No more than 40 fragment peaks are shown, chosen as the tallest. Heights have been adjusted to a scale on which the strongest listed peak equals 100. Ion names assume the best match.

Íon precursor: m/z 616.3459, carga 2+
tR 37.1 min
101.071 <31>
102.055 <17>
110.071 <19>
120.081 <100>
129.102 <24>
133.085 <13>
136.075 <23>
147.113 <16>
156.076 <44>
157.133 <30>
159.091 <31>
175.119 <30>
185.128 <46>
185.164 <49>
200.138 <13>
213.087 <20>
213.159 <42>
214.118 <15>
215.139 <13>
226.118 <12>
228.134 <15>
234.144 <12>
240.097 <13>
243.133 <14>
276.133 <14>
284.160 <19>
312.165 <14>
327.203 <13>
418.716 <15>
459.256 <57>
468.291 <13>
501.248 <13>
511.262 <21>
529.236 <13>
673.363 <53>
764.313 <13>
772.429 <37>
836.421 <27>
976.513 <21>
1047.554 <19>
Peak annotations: 101.071 = imm. Q; 102.055 = imm. E; 120.081 = imm. F; 157.133 = a2; 175.119 = y1; 185.128 = b2; 276.133 = internal-AGF; 673.363 = y6; 772.429 = y7; 976.513 = y9; 1047.554 = y10
Call: LAAGFVGQLEAR - very likely, 90%
Modified residues: none; Formula: C55H90N16O16; Intensity explained: 40%; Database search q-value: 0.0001; Residues whose order the peaks leave open: L1-A2, G4-F5, G7-A11

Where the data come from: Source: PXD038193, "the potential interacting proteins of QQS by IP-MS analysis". The material is from Arabidopsis thaliana. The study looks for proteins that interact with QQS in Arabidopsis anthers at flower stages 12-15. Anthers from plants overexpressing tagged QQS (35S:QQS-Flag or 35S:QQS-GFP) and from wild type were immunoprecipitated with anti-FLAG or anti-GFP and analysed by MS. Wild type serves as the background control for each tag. Protease for the digest: trypsin. These are HCD spectra acquired on LTQ.